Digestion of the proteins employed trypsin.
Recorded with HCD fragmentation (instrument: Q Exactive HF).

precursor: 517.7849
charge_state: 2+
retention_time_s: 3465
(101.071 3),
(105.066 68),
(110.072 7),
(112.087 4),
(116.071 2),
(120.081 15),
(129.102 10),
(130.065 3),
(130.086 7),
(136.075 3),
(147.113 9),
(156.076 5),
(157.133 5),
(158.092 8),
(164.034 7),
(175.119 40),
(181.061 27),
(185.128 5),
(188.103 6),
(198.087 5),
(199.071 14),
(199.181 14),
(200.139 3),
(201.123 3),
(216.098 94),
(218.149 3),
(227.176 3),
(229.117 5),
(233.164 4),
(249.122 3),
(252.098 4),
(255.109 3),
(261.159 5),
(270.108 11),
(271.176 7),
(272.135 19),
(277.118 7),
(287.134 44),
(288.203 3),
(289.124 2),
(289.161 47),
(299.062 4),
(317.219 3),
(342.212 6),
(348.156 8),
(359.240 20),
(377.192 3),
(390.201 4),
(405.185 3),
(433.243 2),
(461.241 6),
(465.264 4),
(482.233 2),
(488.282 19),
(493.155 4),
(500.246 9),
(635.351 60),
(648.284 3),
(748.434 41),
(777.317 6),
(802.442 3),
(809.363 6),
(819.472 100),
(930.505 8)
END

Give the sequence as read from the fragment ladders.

In neutral form, the 2+ precursor at m/z 517.7849 has a mass of 1033.555 Da.

Beginning at water plus a proton (19.018), read the y ions from the C-terminus:
y1 175.119: +156.101 = R
y2 288.203: +113.084 = L/I
y3 359.240: +71.037 = A
y4 488.282: +129.042 = E
y5 635.351: +147.069 = F
y6 748.434: +113.083 = L/I
y7 819.472: +71.038 = A
Gap from the last y ion to MH+: 215.09 = possibly N + T, or Q + S

Beginning at a proton (1.007), read the b ions from the N-terminus:
b2 216.098: +215.091 = possibly N + T, or Q + S
b3 287.134: +71.036 = A

These steps get as far as (215.091 Da)ALFEALR, leaving the gaps open. L is written for L/I.

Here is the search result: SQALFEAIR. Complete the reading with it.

SQ accounts for the 215.091 gap (calc. 215.091).
The whole peptide comes to 1033.556 Da, against 1033.555 measured.

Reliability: 99%
Marked peaks:
| m/z | ion |
|---|---|
| 101.071 | imm. Q |
| 112.087 | imm. R-NH3 |
| 120.081 | imm. F |
| 157.133 | int. AL-CO |
| 158.092 | y1-NH3 |
| 175.119 | y1 |
| 185.128 | int. AL |
| 188.103 | a2 |
| 198.087 | b2-H2O |
| 199.071 | b2-NH3 |
| 216.098 | b2 |
| 233.164 | int. LF-CO |
| 249.122 | int. FE-CO |
| 261.159 | int. LF |
| 270.108 | b3-NH3 |
| 271.176 | y2-NH3 |
| 277.118 | int. FE |
| 287.134 | b3 |
| 288.203 | y2 |
| 342.212 | y3-NH3 |
| 348.156 | int. FEA |
| 359.240 | y3 |
| 390.201 | int. LFE |
| 461.241 | int. ALFE |
| 465.264 | y8-H2O++ |
| 488.282 | y4 |
| 635.351 | y5 |
| 748.434 | y6 |
| 802.442 | y7-NH3 |
| 819.472 | y7 |
| 930.505 | y8-NH3 |